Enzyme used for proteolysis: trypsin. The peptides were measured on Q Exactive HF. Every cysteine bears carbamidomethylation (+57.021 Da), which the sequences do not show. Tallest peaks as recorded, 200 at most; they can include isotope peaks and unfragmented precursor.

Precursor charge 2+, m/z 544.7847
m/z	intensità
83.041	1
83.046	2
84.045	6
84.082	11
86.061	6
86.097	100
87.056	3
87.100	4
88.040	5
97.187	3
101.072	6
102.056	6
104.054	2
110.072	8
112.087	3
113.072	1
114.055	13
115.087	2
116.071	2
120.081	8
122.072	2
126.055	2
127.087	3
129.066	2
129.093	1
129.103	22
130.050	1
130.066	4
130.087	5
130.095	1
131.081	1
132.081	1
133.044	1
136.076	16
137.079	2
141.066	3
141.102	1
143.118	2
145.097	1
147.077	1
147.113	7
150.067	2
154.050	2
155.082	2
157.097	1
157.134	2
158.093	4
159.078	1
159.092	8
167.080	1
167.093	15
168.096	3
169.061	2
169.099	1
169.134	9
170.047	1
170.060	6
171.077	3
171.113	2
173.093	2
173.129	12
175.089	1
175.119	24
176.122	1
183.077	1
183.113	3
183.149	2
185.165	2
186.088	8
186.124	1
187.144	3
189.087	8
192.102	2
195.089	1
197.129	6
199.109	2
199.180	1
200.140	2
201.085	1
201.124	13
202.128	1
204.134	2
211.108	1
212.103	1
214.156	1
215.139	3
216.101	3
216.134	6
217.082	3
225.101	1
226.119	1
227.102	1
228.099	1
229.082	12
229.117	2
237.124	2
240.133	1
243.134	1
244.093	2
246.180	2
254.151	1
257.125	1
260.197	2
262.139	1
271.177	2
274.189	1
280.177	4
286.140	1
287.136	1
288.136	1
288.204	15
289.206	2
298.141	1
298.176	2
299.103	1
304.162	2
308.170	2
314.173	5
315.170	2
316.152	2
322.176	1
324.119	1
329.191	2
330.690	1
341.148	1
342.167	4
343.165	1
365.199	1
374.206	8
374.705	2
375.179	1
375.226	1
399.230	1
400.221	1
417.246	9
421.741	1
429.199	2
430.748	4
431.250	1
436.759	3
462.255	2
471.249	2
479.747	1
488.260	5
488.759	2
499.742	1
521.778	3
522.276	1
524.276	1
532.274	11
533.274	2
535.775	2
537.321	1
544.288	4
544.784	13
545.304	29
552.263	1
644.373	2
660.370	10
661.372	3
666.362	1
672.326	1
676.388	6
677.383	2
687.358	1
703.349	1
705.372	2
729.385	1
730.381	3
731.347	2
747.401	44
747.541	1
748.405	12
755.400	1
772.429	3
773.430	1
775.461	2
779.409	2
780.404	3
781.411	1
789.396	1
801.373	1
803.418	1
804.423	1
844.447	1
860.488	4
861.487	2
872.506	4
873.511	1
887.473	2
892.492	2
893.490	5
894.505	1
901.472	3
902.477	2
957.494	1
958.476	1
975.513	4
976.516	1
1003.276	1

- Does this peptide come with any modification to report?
  Yep: acetylation on the N-terminus.

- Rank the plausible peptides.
  1. [Acetyl]-ADISKDELR [secure]

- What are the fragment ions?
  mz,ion
175.119,y1
288.204,y2
417.246,y3
532.274,y4
660.370,y5
330.690,y5^2+
747.401,y6
374.206,y6^2+
860.488,y7
430.748,y7^2+
975.513,y8
488.260,y8^2+
114.055,b1
229.082,b2
342.167,b3
429.199,b4
672.326,b6
158.093,y1-17
271.177,y2-17
400.221,y3-17
322.176,y5-17^2+
729.385,y6-18
730.381,y6-17
365.199,y6-18^2+
421.741,y7-18^2+
957.494,y8-18
479.747,y8-17^2+
86.061,a1
201.085,a2
314.173,a3
535.775,p-18^2+
544.784,p^2+
173.129,internal IS-28
183.113,internal IS-18
201.124,internal IS
215.139,internal EL-28
216.134,internal SK
229.117,internal DI
243.134,internal EL
298.141,internal DIS-18
316.152,internal DIS
84.045,immonium E-18
84.082,immonium K-17
86.097,immonium L/I
88.040,immonium D
102.056,immonium E
112.087,immonium R-17
87.100,immonium L/I isotope
176.122,y1 isotope
202.128,internal IS isotope
289.206,y2 isotope
374.705,y6^2+ isotope
431.250,y7^2+ isotope
488.759,y8^2+ isotope
533.274,y4 isotope
661.372,y5 isotope
748.405,y6 isotope
861.487,y7 isotope
976.516,y8 isotope

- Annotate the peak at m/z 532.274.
  The peak at m/z 532.274 is y4: the last 4 residues (DELR), charge 1+.

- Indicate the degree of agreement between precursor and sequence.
  Theoretical m/z 544.7828; mass error +3.6 ppm.